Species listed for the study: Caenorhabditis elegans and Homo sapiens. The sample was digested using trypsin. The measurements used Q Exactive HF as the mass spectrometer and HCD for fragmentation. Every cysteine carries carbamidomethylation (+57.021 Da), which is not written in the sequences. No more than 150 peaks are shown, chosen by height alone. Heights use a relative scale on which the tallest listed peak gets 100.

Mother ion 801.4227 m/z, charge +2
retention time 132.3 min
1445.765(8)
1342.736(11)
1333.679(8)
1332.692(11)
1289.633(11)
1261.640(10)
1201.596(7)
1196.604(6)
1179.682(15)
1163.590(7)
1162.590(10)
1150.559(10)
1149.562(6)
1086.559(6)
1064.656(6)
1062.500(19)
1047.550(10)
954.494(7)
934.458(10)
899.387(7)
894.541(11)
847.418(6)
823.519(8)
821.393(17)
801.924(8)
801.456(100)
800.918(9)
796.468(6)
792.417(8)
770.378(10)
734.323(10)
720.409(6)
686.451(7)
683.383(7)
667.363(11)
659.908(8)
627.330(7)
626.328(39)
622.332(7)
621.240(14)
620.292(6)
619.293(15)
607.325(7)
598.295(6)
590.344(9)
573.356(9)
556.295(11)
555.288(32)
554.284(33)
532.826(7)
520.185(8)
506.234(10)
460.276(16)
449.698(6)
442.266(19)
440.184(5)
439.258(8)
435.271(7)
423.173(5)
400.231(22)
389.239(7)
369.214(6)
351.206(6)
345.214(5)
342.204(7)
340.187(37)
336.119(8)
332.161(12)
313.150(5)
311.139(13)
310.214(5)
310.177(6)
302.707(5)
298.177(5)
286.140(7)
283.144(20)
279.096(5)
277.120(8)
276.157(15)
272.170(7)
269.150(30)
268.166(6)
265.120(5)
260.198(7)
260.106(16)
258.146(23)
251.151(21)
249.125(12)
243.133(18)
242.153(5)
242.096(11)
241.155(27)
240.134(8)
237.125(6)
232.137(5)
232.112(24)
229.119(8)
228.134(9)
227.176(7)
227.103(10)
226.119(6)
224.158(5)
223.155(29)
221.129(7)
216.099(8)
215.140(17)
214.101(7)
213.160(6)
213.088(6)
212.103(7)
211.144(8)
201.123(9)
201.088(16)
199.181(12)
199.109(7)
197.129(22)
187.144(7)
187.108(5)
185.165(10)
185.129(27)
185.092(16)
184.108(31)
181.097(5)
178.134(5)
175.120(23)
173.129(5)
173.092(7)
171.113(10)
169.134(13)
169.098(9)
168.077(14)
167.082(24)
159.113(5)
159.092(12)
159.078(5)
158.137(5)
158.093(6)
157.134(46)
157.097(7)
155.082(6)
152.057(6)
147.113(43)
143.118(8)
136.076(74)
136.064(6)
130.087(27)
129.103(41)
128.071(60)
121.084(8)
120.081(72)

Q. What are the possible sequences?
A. {"QMYDGIAHLIALEK": "99%"}

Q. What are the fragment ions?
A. 136.076 immonium Y; 147.113 y1; 129.103 y1-H2O; 130.087 y1-NH3; 232.112 a2; 258.146 y2-H2O; 442.266 y4-H2O; 460.276 y4; 260.106 b2; 1179.682 y11; 276.157 y2; 1342.736 y12; 242.096 b2-H2O; 894.541 y8; 506.234 b9-H2O 2+; 573.356 y5; 590.344 y11 2+; 792.417 p-H2O 2+; 439.258 y8-NH3 2+; 336.119 internal YDG; 520.185 b4-H2O; 532.826 y10 2+; 286.140 internal DGI; 899.387 b8-NH3; 389.239 y3; 686.451 y6; 435.271 internal IAHL; 449.698 b8-H2O 2+; 598.295 b11-H2O 2+; 1064.656 y10; 423.173 b3

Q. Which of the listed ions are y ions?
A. y1, y2, y3, y4, y5, y6, y8, y10, y11 and y12.

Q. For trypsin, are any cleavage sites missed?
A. Missed cleavages: none.

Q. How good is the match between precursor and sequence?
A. Computed m/z 801.4214, giving +1.6 ppm error.

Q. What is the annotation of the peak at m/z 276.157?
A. What appears at m/z 276.157 is y2, namely the last 2 residues (EK), charge 1+.